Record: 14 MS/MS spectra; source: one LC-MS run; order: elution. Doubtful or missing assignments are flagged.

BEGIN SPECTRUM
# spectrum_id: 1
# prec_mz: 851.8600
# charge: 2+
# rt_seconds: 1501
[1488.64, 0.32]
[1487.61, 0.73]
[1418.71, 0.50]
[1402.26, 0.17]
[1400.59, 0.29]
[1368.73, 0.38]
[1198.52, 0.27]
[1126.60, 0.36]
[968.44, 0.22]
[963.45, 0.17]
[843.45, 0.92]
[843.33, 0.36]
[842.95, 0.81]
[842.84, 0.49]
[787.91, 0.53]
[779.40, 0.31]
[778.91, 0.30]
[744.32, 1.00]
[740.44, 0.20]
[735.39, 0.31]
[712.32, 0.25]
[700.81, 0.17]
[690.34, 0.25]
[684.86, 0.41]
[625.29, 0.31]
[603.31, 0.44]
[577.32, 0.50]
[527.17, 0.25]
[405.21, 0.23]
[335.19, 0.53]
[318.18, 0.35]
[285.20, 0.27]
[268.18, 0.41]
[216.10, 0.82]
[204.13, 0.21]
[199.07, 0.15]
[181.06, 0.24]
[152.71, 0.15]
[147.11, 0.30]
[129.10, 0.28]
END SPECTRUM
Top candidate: SQSSDTEQQSPTSGGGK with a sodium ion in place of a proton (+21.982 Da) (unlocalised) (confidence 0.90)
Assigned peaks: 129.10: y1-H2O, 147.11: y1, 199.07: b2-NH3, 204.13: y2, 216.10: b2, 318.18: y4, 405.21: y5, 603.31: y7, 690.34: y8, 700.81: y14++, 744.32: y15++, 1198.52: y12, 1400.59: y14, 1487.61: y15

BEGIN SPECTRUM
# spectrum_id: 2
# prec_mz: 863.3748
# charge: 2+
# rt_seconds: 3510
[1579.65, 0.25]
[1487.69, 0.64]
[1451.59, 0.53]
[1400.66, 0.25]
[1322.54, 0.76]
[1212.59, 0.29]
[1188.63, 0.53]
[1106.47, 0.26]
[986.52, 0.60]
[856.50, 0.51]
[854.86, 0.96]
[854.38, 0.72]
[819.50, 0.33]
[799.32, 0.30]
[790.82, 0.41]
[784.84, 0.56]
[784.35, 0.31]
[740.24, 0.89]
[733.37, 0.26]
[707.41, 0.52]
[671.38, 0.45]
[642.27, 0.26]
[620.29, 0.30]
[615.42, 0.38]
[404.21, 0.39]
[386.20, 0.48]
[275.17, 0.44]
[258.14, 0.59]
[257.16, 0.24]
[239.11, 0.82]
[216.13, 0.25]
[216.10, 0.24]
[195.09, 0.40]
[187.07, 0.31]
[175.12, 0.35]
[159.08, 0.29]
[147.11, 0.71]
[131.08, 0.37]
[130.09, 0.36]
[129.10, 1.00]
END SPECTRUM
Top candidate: SAGEEEDGPVLTDEQK, carrying a sodium ion in place of a proton (+21.982 Da) at an undetermined site (confidence 0.90)
Assigned peaks: 129.10: y1-H2O, 130.09: y1-NH3, 131.08: a2, 147.11: y1, 159.08: b2, 187.07: int(GE), 216.10: b3, 257.16: y2-H2O, 258.14: y2-NH3, 275.17: y2, 386.20: y3-H2O, 404.21: y3, 620.29: y5, 733.37: y6, 740.24: b7, 784.35: y14++, 784.84: y14++ 13C, 854.86: precursor-NH3++, 986.52: y9, 1106.47: b11, 1322.54: b13, 1451.59: b14, 1579.65: b15

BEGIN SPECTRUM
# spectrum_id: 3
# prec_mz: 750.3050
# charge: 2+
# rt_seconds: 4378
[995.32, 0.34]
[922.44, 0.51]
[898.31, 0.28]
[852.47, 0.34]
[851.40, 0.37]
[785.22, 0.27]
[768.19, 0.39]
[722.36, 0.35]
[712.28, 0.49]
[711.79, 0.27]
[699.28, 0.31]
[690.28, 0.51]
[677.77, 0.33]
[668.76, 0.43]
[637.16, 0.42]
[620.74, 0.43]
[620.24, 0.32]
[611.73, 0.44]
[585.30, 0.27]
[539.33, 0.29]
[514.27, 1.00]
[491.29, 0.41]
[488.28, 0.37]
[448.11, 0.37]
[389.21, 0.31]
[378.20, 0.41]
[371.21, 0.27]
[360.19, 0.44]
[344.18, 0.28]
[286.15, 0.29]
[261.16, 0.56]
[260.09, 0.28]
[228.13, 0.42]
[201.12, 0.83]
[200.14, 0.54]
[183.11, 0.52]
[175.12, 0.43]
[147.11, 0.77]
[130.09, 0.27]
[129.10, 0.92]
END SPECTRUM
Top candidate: EVDEQMLNVQNK and an iron(III) ion in place of three protons (+52.911 Da), position not fixed by the fragments (confidence 0.40)
Assigned peaks: 129.10: y1-H2O, 130.09: y1-NH3, 147.11: y1, 201.12: a2, 261.16: y2, 371.21: y3-H2O, 389.21: y3, 488.28: y4, 585.30: y5-NH3

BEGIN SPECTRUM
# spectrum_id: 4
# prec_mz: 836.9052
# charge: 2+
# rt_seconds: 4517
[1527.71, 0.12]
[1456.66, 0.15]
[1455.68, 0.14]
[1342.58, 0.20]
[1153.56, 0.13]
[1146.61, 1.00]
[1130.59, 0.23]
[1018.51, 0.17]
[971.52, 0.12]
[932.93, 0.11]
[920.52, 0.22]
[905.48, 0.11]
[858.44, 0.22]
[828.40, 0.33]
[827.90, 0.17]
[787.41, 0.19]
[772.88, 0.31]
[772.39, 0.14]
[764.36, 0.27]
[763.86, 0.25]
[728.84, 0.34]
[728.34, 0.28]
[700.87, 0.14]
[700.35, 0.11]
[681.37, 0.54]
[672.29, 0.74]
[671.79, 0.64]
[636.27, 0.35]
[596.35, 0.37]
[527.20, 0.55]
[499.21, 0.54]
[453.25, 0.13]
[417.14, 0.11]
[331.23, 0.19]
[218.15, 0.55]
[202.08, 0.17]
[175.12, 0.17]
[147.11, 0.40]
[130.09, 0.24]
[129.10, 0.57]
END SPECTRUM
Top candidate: SNMGHPEPASGLAALAK with a sodium ion in place of a proton (+21.982 Da) (unlocalised) (confidence 0.40)
Assigned peaks: 129.10: y1-H2O, 130.09: y1-NH3, 147.11: y1, 202.08: b2, 218.15: y2, 331.23: y3, 499.21: a5, 527.20: b5, 636.27: b13++, 671.79: b14++, 672.29: b14++ 13C, 728.34: b15++, 728.84: b15++ 13C, 763.86: b16++, 764.36: b16++ 13C, 827.90: precursor-H2O++, 828.40: precursor-H2O++ 13C, 1146.61: y12, 1342.58: b14, 1455.68: b15

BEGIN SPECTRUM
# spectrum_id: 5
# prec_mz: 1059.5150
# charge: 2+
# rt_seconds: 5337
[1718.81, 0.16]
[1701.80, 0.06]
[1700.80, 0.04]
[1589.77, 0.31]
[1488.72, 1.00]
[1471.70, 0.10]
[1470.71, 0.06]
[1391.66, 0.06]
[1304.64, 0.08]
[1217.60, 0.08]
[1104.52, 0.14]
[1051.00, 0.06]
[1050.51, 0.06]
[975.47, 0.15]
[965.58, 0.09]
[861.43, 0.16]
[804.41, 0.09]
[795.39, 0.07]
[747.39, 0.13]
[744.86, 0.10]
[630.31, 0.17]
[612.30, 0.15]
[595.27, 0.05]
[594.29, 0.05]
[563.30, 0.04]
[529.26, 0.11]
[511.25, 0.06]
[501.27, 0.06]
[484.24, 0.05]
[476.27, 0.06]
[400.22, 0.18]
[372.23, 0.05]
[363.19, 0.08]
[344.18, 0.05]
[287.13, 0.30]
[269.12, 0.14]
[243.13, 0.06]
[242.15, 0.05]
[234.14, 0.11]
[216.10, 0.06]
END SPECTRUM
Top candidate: ASQLETPSSLENGGPSSLESK (confidence 0.99)
Calculated monoisotopic mass: 2117.0124 Da
Precursor error: +1.4 ppm
Specificity: one end was not made by the enzyme
Residues the ladder does not order: A1-Q3, P15-S16, S20-K21
Assigned peaks: 216.10: int(SQ), 234.14: y2, 242.15: int(QL), 243.13: int(LE), 269.12: b3-H2O, 287.13: b3, 344.18: int(LET), 363.19: y3, 372.23: a4, 400.22: b4, 476.27: y4, 501.27: a5, 511.25: b5-H2O, 529.26: b5, 563.30: y5, 612.30: b6-H2O, 630.31: b6, 744.86: y15++, 747.39: y7, 795.39: y16++, 804.41: y8, 861.43: y9, 975.47: y10, 1050.51: precursor-H2O++, 1051.00: precursor-NH3++, 1104.52: y11, 1217.60: y12, 1304.64: y13, 1391.66: y14, 1470.71: y15-H2O, 1488.72: y15, 1589.77: y16, 1700.80: y17-H2O, 1701.80: y17-H2O 13C, 1718.81: y17

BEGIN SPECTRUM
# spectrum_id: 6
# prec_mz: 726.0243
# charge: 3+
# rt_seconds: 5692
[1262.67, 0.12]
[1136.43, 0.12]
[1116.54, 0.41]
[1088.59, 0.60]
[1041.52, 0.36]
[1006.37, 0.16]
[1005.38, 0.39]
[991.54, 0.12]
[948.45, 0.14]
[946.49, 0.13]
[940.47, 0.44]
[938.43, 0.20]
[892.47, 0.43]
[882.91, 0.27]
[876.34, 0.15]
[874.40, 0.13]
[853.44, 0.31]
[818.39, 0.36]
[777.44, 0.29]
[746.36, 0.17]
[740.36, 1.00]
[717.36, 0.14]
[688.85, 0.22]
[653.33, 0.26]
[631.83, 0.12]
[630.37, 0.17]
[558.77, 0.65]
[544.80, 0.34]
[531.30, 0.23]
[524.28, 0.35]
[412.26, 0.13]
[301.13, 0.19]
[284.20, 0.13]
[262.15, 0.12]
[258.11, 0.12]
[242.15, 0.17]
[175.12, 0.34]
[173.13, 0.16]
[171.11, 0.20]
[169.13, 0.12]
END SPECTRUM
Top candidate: LGLQEGSN(deam)NSSPVDFVNNKR (confidence 0.85); alternatively LGLQEGSNN(deam)SSPVDFVNNKR (confidence 0.15)
Calculated monoisotopic mass: 2175.0556 Da
Precursor error: -2.1 ppm
Residues the ladder does not order: L1-G2, G6-S7, N17-K19
Assigned peaks, taking the likeliest candidate: 171.11: b2, 175.12: y1, 242.15: int(LQ), 258.11: int(QE), 284.20: b3, 412.26: b4, 531.30: y4, 544.80: y9++, 630.37: y5, 631.83: y11++, 688.85: y12++, 746.36: y13++, 777.44: y6, 818.39: y15++, 874.40: y16-NH3++, 882.91: y16++, 892.47: y7, 938.43: y17-NH3++, 991.54: y8, 1088.59: y9

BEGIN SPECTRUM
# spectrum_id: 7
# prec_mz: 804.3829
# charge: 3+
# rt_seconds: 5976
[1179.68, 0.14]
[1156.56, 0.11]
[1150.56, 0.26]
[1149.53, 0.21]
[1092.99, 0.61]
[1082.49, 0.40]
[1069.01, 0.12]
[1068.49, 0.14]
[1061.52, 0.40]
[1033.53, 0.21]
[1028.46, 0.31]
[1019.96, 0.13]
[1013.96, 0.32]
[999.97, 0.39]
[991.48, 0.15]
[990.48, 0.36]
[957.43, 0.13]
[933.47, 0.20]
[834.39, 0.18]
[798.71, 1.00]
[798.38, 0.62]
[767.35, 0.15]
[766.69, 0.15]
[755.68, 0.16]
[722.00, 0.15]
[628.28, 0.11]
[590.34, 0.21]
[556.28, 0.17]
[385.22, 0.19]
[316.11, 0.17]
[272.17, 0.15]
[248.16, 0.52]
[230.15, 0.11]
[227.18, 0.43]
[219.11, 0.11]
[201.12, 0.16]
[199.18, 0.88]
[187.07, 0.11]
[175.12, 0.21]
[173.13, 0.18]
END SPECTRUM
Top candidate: LLEGEESRLESGMQNMSIHTK and a sodium ion in place of a proton (+21.982 Da), position not fixed by the fragments (confidence 0.40)
Assigned peaks: 173.13: int(SI-CO), 187.07: int(EG), 199.18: a2, 201.12: int(SI), 227.18: b2, 230.15: y2-H2O, 248.16: y2, 316.11: int(EGE), 385.22: y3, 766.69: y20+++, 798.38: precursor-H2O+++, 798.71: precursor-NH3+++, 957.43: b17++, 999.97: y17++, 1013.96: b18++, 1019.96: y18-NH3++, 1028.46: y18++, 1082.49: b19++, 1092.99: y19++, 1149.53: y20++

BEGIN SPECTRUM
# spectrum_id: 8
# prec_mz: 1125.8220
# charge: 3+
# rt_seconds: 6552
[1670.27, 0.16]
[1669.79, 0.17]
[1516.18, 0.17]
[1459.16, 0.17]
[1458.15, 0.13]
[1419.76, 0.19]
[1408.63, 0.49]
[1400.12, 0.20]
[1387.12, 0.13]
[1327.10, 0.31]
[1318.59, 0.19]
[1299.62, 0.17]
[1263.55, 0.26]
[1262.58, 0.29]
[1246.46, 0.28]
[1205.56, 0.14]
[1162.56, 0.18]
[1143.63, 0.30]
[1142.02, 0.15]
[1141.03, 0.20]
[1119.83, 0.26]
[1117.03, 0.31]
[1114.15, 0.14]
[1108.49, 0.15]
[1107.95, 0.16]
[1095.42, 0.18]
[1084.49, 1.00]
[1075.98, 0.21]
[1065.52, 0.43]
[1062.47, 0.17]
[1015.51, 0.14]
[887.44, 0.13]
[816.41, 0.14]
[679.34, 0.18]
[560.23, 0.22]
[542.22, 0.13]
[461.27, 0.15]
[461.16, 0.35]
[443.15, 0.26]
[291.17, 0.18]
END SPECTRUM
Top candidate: unassigned

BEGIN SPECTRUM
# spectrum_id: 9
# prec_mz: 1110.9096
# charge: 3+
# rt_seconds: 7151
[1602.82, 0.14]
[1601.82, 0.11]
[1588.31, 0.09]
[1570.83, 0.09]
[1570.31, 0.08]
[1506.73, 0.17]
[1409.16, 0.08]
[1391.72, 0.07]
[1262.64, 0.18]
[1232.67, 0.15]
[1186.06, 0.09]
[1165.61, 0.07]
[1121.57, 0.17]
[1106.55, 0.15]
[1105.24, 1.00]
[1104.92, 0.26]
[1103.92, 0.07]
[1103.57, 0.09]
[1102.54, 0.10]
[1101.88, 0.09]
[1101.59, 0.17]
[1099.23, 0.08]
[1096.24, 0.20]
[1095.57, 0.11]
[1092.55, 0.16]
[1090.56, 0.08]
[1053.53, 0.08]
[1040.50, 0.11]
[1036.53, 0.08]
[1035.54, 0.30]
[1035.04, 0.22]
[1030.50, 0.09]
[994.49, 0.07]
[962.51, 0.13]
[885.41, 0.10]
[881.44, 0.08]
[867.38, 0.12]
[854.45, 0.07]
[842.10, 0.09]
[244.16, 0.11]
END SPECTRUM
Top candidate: LNSVQSSERPLFLVHPIEGSTTVFHSLASR with a sodium ion in place of a proton (+21.982 Da) (unlocalised) (confidence 0.40)
Assigned peaks: 854.45: b15++, 1035.04: b18++, 1035.54: b18++ 13C, 1101.59: y10-NH3, 1104.92: precursor-H2O+++, 1105.24: precursor-NH3+++, 1165.61: y21++, 1262.64: y12, 1570.31: b29-NH3++, 1570.83: b14

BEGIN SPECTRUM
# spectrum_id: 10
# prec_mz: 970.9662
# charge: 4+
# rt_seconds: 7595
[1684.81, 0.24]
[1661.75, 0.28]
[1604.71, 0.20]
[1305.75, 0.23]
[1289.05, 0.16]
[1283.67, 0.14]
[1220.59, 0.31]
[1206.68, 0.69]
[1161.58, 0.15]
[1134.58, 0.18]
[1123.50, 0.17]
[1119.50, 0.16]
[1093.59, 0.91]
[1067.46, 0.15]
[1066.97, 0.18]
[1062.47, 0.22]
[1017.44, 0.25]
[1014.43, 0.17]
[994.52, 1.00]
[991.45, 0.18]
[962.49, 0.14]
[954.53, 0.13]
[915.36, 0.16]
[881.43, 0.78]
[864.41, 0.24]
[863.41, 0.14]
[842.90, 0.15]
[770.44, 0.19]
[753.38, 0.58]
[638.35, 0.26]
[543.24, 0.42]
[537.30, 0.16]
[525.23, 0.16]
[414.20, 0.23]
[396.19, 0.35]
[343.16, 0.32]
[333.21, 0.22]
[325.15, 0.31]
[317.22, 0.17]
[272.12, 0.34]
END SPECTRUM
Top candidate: EAAAAEPPREN(-nh3)GLDEAGPGDETTGQEVIVIQDTGFSVK (confidence 0.35)
Assigned peaks: 272.12: b3, 325.15: b4-H2O, 333.21: y3, 343.16: b4, 396.19: b5-H2O, 414.20: b5, 525.23: b6-H2O, 537.30: y5, 543.24: b6, 638.35: y6, 753.38: y7, 864.41: y8-NH3, 881.43: y8, 994.52: y9, 1093.59: y10, 1119.50: b11, 1206.68: y11, 1305.75: y12, 1604.71: b16, 1661.75: b17

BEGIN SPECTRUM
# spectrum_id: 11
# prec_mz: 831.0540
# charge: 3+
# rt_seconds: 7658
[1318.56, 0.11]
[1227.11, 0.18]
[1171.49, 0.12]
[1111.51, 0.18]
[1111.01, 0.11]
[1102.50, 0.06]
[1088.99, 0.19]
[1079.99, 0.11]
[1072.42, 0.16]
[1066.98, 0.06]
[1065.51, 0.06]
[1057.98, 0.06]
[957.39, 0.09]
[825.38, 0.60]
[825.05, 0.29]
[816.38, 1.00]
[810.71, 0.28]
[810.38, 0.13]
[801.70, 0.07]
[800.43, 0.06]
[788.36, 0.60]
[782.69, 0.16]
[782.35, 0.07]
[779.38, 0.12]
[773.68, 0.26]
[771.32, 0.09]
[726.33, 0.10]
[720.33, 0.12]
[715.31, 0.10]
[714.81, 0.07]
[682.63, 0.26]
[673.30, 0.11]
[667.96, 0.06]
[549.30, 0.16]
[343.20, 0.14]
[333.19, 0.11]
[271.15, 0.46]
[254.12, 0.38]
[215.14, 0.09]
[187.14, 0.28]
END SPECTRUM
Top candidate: unidentified

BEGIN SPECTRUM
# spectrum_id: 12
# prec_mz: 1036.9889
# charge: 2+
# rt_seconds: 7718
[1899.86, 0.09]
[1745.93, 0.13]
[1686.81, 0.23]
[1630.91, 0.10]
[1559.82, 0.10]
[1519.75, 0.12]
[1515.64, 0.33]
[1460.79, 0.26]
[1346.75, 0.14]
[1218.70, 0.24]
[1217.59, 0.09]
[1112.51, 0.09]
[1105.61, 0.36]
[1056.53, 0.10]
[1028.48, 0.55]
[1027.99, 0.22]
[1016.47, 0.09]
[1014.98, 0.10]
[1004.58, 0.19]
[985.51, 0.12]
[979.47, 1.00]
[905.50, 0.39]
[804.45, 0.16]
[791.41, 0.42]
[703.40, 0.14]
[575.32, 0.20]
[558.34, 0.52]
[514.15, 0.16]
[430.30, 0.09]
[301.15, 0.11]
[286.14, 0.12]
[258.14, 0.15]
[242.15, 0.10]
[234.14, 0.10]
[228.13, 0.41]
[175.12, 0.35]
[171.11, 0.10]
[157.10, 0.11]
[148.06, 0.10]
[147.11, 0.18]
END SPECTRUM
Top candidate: DFGGDVAAYVAPTNDLNGVR and a sodium ion in place of a proton (+21.982 Da), position not fixed by the fragments (confidence 0.40)
Assigned peaks: 175.12: y1, 242.15: int(VAA), 286.14: int(DVA), 514.15: b5, 558.34: y5, 985.51: y9, 1028.48: precursor-NH3++, 1056.53: y10, 1515.64: b15, 1559.82: y15

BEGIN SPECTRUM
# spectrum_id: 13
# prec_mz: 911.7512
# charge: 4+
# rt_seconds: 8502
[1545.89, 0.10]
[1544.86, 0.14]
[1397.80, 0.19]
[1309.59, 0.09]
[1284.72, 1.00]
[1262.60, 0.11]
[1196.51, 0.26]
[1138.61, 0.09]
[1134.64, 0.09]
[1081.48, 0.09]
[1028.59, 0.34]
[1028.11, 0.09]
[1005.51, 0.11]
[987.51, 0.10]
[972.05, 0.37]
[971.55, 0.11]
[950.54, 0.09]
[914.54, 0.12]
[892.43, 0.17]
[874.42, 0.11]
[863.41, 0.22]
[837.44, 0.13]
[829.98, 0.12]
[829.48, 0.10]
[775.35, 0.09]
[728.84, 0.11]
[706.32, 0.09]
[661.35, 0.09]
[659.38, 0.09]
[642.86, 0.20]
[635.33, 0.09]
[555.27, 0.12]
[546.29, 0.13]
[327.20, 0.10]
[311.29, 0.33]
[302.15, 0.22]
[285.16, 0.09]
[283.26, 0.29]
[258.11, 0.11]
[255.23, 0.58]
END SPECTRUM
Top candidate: FTAPSMASVLEQLNVINGILFIPLSQKDLENLK isolated at M+1 (confidence 0.45); alternatively FTAPSMASVLEQLNVIN(deam)GILFIPLSQKDLENLK (confidence 0.45)
Assigned peaks, taking the likeliest candidate: 258.11: int(EQ), 285.16: int(ING), 302.15: b3-H2O, 327.20: int(LNV), 642.86: y11++, 706.32: b7, 775.35: b8-H2O, 829.48: y14++, 829.98: y14++ 13C, 874.42: b9-H2O, 892.43: b9, 914.54: y16++, 971.55: y17++, 972.05: y17++ 13C, 987.51: b10-H2O, 1005.51: b10, 1028.11: y18++, 1134.64: y20++, 1262.60: b12, 1284.72: y11, 1397.80: y12, 1544.86: y13

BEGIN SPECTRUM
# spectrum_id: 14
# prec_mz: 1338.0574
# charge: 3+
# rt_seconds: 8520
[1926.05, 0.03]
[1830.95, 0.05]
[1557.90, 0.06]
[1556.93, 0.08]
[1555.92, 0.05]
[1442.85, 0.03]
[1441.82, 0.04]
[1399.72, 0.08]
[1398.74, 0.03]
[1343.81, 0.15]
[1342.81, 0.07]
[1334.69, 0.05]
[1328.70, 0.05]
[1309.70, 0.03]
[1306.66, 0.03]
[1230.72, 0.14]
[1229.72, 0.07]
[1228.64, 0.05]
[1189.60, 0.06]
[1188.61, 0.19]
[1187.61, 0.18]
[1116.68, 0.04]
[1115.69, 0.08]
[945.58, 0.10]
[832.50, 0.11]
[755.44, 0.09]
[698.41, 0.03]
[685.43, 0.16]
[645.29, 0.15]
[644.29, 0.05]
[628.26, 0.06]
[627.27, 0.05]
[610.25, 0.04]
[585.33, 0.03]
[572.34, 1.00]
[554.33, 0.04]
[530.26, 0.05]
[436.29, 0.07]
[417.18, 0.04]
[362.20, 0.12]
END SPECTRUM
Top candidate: NGSSAN(deam)IPPLKFTAPSMASVLEQLNVINGILFIPLSQK isolated at M+2 (confidence 0.50); alternatively N(deam)GSSANIPPLKFTAPSMASVLEQLNVINGILFIPLSQK isolated at M+2 (confidence 0.40)
Assigned peaks, taking the likeliest candidate: 362.20: y3, 417.18: b5, 436.29: int(PPLK), 554.33: y5-H2O, 572.34: y5, 627.27: b7-H2O, 628.26: b7-NH3, 645.29: b7, 685.43: y6, 832.50: y7, 945.58: y8, 1115.69: y10, 1229.72: y11, 1230.72: y11 13C, 1328.70: b13, 1334.69: b26++, 1342.81: y12, 1343.81: y12 13C, 1399.72: b14, 1555.92: y14, 1556.93: y14 13C

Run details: The study covers Homo sapiens and Mus musculus. The digesting enzyme was trypsin. These spectra were measured on Q Exactive.